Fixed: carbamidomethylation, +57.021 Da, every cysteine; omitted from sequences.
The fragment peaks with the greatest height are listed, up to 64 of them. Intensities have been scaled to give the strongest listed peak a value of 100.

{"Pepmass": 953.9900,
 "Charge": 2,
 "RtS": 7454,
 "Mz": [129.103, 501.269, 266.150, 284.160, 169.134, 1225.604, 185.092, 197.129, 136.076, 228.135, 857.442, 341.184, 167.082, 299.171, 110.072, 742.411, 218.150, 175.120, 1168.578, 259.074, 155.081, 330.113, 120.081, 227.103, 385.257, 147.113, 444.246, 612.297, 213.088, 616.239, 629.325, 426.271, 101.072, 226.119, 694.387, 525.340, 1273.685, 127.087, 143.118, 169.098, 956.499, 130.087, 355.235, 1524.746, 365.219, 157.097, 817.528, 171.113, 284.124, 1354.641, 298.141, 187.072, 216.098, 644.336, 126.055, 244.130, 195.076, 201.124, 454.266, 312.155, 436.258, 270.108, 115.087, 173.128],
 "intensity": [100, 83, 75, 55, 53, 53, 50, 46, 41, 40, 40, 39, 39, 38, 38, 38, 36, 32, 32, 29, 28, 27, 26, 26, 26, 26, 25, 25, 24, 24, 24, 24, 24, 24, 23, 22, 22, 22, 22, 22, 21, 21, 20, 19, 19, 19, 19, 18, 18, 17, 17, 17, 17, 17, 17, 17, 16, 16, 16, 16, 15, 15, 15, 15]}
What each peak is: immonium Q = 101.07 | y1-H2O = 129.10 | y1-NH3 = 130.09 | y1 = 147.11 | a2 = 169.13 | b2 = 197.13 | y2-NH3 = 201.12 | y2 = 218.15 | internal SVG-H2O = 226.12 | internal SVG = 244.13 | b3-H2O = 266.15 | internal GPD = 270.11 | internal EGP = 284.12 | b3 = 284.16 | internal PEA = 298.14 | internal LQG = 299.17 | internal PDV = 312.16 | internal PSVG = 341.18 | b4-H2O = 365.22 | y4 = 444.25 | internal PSVGL = 454.27 | y5 = 501.27 | y6-NH3 = 612.30 | y6 = 629.33 | y7 = 742.41 | y8 = 857.44 | y9 = 956.50 | y11 = 1168.58 | y12 = 1225.60 | y13 = 1354.64 | y15 = 1524.75
Matches:
1) VPSVGLEGPDVDLQGPEAK | high
Modifications: none | Formula: C83H135N21O30 | Precursor neutral mass: 1905.965 Da

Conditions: Species: Homo sapiens. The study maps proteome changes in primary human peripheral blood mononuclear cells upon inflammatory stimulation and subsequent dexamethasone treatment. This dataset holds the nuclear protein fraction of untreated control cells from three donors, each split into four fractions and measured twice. Conditions of this sample: material: peripheral blood mononuclear cells; treatment: untreated control; extract: nuclear proteins; method: Q Exactive LC-MS/MS. Peptide fragmentation: HCD.